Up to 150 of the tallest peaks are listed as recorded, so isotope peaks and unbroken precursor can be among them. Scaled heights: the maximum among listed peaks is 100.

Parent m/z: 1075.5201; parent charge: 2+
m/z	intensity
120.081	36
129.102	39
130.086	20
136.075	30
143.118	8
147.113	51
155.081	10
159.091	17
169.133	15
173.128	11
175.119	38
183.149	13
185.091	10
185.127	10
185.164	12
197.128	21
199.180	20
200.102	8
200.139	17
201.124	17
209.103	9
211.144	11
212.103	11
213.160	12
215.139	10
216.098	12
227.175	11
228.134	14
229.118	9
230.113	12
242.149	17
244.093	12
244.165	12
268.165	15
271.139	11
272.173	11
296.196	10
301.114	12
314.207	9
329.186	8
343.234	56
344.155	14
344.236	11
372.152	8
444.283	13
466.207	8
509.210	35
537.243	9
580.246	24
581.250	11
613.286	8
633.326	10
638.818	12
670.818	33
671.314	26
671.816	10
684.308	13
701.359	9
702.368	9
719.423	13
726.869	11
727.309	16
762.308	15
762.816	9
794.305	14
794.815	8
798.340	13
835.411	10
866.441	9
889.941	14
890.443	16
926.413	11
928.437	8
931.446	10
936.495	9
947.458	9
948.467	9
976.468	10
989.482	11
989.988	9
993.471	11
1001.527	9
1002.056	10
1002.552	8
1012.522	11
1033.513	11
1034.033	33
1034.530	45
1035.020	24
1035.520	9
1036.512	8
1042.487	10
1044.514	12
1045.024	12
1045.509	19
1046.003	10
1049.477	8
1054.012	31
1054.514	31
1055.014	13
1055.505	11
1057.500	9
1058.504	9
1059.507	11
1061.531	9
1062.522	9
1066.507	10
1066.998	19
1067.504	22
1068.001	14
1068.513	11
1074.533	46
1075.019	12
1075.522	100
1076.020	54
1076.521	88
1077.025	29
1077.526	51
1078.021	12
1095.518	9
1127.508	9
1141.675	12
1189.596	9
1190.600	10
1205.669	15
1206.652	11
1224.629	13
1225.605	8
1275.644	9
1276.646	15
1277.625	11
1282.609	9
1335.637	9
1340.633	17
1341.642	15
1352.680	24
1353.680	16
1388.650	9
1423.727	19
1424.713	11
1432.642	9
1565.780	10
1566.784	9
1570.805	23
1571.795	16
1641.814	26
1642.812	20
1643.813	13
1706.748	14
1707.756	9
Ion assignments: y1 +K 147.113; y3 +PV 343.234; y4 +T 444.283; y6 +QF 719.423; y10 1224.629; y11 +Q 1352.680; y12 +A 1423.727; y13 +F 1570.805; y14 +A 1641.814; y15++ +H 889.941; y18++ +GAA 989.482; b3 +[+43.0058]-EGA 301.114; b4 +A 372.152; b5 +H 509.210; b6 +A 580.246; b7 +F 727.309; b8 +A 798.340; b9 +Q 926.413; b15 1706.748; y1-H2O 129.102; y1-NH3 130.086; y9-NH3 1044.514; y11-NH3 1335.637; b18-H2O++ 993.471; a4 344.155; prec-H2O++ 1066.507; prec-NH3++ 1066.998; prec++ 1075.522; int. GAA 200.102; immonium F 120.081; immonium Y 136.075; y3 iso1 344.236; b6 iso1 581.250; y15++ iso1 890.443; y18++ iso1 989.988; prec-NH3++ iso1 1067.504; prec-NH3++ iso2 1068.001; prec++ iso1 1076.020; prec++ iso2 1076.521; prec++ iso3 1077.025; y11 iso1 1353.680; y13 iso1 1571.795; y14 iso1 1642.812; y14 iso2 1643.813; b15 iso1 1707.756
ID: [+43.0058]-EGAAHAFAQYNLDQFTPVK (prob. 0.85)
Modifications: carbamylation on the N-terminus | Theoretical neutral mass: 2149.0229 Da | Precursor error: +1.3 ppm | Share of listed intensity explained: 42% | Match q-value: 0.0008 | Protein match: F-actin-capping protein subunit alpha-2 (CAPZA2, P47755) | Position in protein: 48-66 | Species: Homo sapiens | Precursor neutral mass: 2149.026 Da

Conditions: Species: Homo sapiens. Sample details: strain: SUM159; material: cancer cells; resistance: MZ1-resistant; extract: total proteome. Protease for the digest: trypsin. The data were collected using HCD fragmentation.